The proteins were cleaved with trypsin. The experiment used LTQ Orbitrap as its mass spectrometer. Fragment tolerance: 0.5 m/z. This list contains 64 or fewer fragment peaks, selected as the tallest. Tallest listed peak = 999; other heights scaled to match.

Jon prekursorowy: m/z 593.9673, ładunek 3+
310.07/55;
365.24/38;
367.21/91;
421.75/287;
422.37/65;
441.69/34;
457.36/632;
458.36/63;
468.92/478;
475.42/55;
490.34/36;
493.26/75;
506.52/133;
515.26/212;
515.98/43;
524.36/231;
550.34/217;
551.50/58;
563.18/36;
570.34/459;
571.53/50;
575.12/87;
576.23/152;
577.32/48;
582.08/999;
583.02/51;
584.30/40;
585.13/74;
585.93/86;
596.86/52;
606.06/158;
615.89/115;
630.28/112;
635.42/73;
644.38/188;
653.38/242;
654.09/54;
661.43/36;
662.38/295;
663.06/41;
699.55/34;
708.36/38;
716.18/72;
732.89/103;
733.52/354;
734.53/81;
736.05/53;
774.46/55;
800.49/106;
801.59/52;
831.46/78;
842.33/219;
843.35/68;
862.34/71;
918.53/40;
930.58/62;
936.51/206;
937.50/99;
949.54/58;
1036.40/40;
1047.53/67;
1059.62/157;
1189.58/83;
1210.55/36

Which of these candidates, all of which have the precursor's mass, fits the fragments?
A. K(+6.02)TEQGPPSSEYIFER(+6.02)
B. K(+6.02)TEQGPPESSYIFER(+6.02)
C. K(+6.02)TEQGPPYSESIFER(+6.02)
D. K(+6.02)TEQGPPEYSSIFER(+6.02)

K(+6.02)TEQGPPSSEYIFER(+6.02) (A). How many b and y ions does each candidate match? 24 for A, 19 for B, 15 for C and 15 for D.

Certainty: 0.99
Peak annotations: 365.24 (b3), 367.21 (y5++), 457.36 (y3), 458.36 (y3 iso1), 493.26 (b4), 515.26 (b10-H2O++), 524.36 (b10++), 550.34 (b5), 551.50 (b5 iso1), 570.34 (y4), 571.53 (y4 iso1), 606.06 (b11++), 615.89 (y10++), 630.28 (b6-NH3), 644.38 (y11++), 653.38 (b12-H2O++), 662.38 (b12++), 708.36 (y12++), 733.52 (y5), 734.53 (y5 iso1), 736.05 (b13++), 800.49 (b14++), 831.46 (b8), 918.53 (b9), 949.54 (y7), 1047.53 (b10), 1210.55 (b11)